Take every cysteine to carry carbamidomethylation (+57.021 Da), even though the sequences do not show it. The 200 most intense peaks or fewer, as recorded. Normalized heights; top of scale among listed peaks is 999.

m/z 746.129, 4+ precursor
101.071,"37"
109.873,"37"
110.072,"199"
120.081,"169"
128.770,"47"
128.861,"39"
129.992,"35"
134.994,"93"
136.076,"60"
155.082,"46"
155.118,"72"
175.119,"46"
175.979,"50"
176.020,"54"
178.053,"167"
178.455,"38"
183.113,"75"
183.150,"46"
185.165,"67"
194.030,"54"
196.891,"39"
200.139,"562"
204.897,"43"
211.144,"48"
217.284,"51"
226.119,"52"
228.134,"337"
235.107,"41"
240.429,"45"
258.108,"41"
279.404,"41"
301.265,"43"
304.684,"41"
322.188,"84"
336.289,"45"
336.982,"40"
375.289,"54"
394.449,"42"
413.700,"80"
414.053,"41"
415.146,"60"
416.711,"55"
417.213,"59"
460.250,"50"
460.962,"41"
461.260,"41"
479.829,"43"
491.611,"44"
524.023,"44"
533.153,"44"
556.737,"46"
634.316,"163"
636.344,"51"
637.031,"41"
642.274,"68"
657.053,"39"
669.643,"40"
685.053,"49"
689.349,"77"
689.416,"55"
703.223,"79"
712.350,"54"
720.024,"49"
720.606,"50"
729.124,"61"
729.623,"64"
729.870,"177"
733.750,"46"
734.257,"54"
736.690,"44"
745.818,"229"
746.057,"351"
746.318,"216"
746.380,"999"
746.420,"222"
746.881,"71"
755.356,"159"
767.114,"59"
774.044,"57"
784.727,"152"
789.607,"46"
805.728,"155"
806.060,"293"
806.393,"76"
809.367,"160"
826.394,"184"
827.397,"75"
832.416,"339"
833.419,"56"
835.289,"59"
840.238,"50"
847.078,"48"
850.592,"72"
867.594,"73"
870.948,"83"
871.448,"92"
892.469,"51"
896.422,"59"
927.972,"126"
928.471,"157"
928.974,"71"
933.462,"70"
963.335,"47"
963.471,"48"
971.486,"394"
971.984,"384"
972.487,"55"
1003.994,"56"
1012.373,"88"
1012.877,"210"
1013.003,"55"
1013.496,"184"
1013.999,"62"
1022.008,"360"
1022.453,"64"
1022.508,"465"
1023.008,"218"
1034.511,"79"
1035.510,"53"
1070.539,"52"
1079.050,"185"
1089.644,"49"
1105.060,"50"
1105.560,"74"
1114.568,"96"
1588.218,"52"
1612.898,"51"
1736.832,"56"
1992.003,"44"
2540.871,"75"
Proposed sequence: NLSDDPLALTSNSNLAAHITTPTSSSTPR
Estimated confidence: 99%
Calculated monoisotopic mass: 2980.4738 Da
Source protein: Zinc finger protein ZXDC (ZXDC, Q2QGD7)
Protein's organism: Homo sapiens
Fragment annotation:
| m/z | ion |
|---|---|
| 110.072 | immonium H |
| 175.119 | y1 |
| 183.150 | internal PL-CO |
| 200.139 | a2 |
| 211.144 | internal PL |
| 228.134 | b2 |
| 322.188 | internal AHI |
| 415.146 | internal SDDP |
| 416.711 | y8++ |
| 417.213 | y8++ M+1 |
| 460.250 | y4 |
| 634.316 | y6 |
| 642.274 | b6 |
| 689.349 | y27++++ |
| 755.356 | b7 |
| 809.367 | b8-NH3 |
| 826.394 | b8 |
| 827.397 | b8 M+1 |
| 832.416 | y8 |
| 833.419 | y8 M+1 |
| 870.948 | y17++ |
| 871.448 | y17++ M+1 |
| 927.972 | y18++ |
| 928.471 | y18++ M+1 |
| 928.974 | y18++ M+2 |
| 933.462 | y9 |
| 971.486 | y19++ |
| 971.984 | y19++ M+1 |
| 972.487 | y19++ M+2 |
| 1013.003 | y20-H2O++ |
| 1013.496 | y20-NH3++ |
| 1013.999 | y20-NH3++ M+1 |
| 1022.008 | y20++ |
| 1022.508 | y20++ M+1 |
| 1023.008 | y20++ M+2 |
| 1034.511 | y10 |
| 1035.510 | y10 M+1 |
| 1105.060 | y22-H2O++ |
| 1105.560 | y22-NH3++ |

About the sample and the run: Source species: Homo sapiens. The sample: strain: U2OS; material: cells; method: Q Exactive HF. Protease used: trypsin. The method of fragmentation was HCD.